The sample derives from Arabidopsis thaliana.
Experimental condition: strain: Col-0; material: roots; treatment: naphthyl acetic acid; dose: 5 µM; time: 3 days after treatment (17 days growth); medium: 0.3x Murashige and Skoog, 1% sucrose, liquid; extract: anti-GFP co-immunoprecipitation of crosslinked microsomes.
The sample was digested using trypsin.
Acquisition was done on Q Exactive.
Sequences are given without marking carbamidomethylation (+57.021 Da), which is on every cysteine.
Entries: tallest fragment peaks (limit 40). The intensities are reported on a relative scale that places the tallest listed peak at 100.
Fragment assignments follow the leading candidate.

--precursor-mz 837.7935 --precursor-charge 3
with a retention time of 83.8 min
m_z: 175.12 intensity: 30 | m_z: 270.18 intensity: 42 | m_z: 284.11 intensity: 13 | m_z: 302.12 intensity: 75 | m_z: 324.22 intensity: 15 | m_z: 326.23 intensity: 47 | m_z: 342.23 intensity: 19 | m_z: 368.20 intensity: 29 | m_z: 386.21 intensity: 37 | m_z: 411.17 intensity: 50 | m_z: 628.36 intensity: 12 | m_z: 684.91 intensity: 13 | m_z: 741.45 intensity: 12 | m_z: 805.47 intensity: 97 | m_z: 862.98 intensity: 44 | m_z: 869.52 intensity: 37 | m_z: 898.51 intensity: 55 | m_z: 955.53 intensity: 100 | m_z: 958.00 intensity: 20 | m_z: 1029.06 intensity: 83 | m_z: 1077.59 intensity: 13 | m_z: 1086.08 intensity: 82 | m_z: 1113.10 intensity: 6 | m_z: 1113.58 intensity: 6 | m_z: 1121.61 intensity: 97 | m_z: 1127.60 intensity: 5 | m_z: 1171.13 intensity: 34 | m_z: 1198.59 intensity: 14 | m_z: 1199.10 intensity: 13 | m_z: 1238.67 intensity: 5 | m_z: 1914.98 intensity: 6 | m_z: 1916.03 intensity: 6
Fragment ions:
ion	m/z
y1 +R	175.12
y8	869.52
y11(2+) +TER	628.36
y12(2+) +L	684.91
y13(2+) +L	741.45
y14(2+) +Q	805.47
y15(2+) +D	862.98
y16(2+) +A	898.51
y17(2+) +N	955.53
y18(2+) +F	1029.06
y19(2+) +N	1086.08
y20(2+) +A	1121.61
y21(2+) +V	1171.13
b3 +AVV	270.18
y19-NH3(2+)	1077.59
y20-NH3(2+)	1113.10
b12-H2O	1238.67
Peptide call: AVVANFNADQLLTERPQVSALVR
Conf.: confident
Alternative assignments: none close
PTMs: none | Elemental formula: C110H183N33O34 | Calculated monoisotopic mass: 2510.3605 Da | Precursor mass error: -0.7 ppm | Bond coverage: 13 of 22 | Order taken from the database: A1-V2, T13-R15, P16-V22